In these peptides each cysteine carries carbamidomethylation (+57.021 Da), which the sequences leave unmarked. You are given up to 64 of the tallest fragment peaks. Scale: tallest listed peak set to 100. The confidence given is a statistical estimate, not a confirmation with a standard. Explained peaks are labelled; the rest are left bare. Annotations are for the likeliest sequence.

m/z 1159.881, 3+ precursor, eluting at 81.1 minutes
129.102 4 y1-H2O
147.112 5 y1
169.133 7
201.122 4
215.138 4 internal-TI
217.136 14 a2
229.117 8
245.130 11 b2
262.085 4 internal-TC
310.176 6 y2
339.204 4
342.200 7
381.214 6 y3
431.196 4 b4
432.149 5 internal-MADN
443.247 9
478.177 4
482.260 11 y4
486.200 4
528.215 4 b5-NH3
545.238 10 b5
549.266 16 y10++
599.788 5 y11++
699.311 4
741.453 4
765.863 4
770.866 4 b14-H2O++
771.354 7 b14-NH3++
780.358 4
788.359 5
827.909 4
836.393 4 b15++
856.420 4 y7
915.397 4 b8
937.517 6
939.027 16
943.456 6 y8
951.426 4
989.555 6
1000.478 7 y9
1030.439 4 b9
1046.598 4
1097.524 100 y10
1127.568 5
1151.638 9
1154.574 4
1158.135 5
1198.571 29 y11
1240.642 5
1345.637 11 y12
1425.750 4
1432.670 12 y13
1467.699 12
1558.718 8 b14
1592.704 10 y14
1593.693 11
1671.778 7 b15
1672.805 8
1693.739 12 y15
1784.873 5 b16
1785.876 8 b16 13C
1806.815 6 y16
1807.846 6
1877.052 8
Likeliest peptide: IMADNPSWDGEKTIIITCSFTPGSCTLTAYK 0.99
Modifications: only the fixed ones
Molecular formula: C152H237N37O50S3
Monoisotopic mass: 3476.6302 Da
Share of listed intensity explained: 66%
From protein: Pre-mRNA-processing-splicing factor 8 (PRPF8, Q6P2Q9)
Taxon: Homo sapiens
Measured neutral mass: 3476.621 Da
Stretches of unproven order: I1-M2, A3-D4, P6-W8, G10-I14, C25-L27

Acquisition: The sample was taken from Homo sapiens. Sample conditions: extract: whole proteome; method: triplex SILAC (light/medium/heavy), basic reversed-phase fractionation, Q Exactive; silac mix: light lenalidomide 1 uM, medium lenalidomide 10 uM, heavy DMSO; fraction: 21. The digesting enzyme was trypsin. Precursor fragmentation: HCD.